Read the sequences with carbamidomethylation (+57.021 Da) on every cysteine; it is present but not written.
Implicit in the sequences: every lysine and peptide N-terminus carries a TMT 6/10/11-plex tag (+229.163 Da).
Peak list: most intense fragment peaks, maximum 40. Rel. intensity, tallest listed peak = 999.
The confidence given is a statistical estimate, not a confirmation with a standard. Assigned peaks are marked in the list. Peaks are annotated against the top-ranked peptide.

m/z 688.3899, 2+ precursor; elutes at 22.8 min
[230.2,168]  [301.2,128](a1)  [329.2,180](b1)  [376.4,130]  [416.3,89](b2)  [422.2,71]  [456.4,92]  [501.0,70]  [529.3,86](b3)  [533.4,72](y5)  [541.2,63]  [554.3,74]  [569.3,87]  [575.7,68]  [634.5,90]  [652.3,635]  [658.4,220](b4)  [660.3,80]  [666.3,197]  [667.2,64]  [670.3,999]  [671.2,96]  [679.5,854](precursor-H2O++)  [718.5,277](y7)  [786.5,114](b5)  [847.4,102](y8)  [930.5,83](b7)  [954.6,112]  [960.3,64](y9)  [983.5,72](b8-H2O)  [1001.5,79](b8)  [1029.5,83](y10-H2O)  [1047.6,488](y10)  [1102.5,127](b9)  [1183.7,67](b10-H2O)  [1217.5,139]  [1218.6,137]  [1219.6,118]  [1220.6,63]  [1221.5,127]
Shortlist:
* VSLEQGSATVR, probability 99%
Modified residues: only the fixed ones
Molecular formula: C55[13C]4H103N16[15N]O20
Error: -1.3 ppm
Backbone bonds with an ion: 9 of 10
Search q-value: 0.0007
Taxon: Mus musculus
Neutral mass: 1374.765 Da
Residues whose order the peaks leave open: V10-R11

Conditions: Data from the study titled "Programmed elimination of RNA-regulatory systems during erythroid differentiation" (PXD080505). Species listed for the study: Homo sapiens and Mus musculus. Recorded for this sample: material: sorted blood reticulocytes; method: TMT multiplexed, SPS-MS3 with FAIMS; fraction: BPRP fraction 02. Enzymatic digestion was performed using trypsin. Fragmentation type: CID. Expect fragment mass errors of up to 0.5 m/z.